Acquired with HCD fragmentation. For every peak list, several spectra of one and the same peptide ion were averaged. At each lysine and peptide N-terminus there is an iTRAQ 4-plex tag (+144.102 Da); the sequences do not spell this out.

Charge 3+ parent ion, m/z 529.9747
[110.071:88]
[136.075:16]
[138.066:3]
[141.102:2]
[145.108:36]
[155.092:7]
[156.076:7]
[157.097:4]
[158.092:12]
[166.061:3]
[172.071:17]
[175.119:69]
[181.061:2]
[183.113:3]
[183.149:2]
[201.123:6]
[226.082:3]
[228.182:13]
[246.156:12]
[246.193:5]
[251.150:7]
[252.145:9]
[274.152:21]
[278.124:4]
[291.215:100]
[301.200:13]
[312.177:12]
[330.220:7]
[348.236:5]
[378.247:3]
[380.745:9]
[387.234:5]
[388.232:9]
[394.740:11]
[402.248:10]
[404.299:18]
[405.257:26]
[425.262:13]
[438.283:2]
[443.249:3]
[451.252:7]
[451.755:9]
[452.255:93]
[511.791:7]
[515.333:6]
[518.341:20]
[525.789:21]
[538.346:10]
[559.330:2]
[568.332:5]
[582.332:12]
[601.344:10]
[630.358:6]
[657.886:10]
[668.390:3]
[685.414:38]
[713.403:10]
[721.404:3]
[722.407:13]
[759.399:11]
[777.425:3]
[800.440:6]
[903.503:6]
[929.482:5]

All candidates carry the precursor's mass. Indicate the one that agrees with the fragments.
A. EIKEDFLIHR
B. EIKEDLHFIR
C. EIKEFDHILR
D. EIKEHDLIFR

Option A: EIKEDFLIHR.

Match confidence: very strong
Assigned peaks: b5²⁺ 452.255 | Imm-H 110.071 | y1 175.119 | y5 685.414 | whole tag 145.108 | b6²⁺ 525.789 | b1 274.152 | y3 425.262 | a1 246.156 | b7²⁺ 582.332 | y2 312.177 | y1-NH3 158.092 | b4²⁺ 394.740 | y8²⁺ 601.344 | internal KE 402.248 | y4 538.346 | y9²⁺ 657.886 | b3²⁺ 330.220 | internal IH 251.150 | y6 800.440 | b5 903.503 | b8-NH3²⁺ 630.358 | internal IKE 515.333 | y7 929.482 | b2 387.234 | b5-H2O²⁺ 443.249 | y5-NH3 668.390